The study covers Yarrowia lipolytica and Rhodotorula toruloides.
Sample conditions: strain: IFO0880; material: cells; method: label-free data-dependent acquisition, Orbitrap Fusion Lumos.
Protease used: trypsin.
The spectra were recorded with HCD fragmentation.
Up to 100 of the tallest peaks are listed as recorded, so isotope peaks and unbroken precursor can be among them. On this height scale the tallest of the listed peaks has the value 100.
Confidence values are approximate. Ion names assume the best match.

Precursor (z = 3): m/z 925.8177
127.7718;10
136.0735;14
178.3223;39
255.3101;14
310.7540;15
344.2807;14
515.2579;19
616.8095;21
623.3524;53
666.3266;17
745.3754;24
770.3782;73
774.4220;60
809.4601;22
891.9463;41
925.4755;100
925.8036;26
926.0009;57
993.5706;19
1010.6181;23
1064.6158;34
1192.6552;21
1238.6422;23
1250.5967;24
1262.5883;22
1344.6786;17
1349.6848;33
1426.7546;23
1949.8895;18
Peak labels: 623.3524 [y5], 809.4601 [y7 +SV], 993.5706 [y9 +AL], 1064.6158 [y10 +A], 1192.6552 [y11 +Q], 1426.7546 [y13 +SF], 515.2579 [b5], 770.3782 [b8 +PAS], 1250.5967 [b13], 1349.6848 [b14 +V], 891.9463 [b18++], 666.3266 [b7-NH3], 616.8095 [b13-H2O++]
Likeliest peptide: [+42.0106]-SSAARPASPPNATVSFQAALSVPHEIK
Certainty: 90%
PTMs: acetylation on the N-terminus
Molecular formula: C122H195N35O39
Calculated mass: 2774.4351 Da
Precursor mass error: -1.4 ppm
Bond coverage: 9 of 26
Source protein: FGENESH: predicted gene_15.204 protein (FGENESH: predicted gene_15.204, A0A0K3CQS8)
Protein positions: 1-27
Order not fixed by the main ion series: S1-R5, P6-S8, P9-T13, S15-F16, A19-L20, S21-V22, P23-K27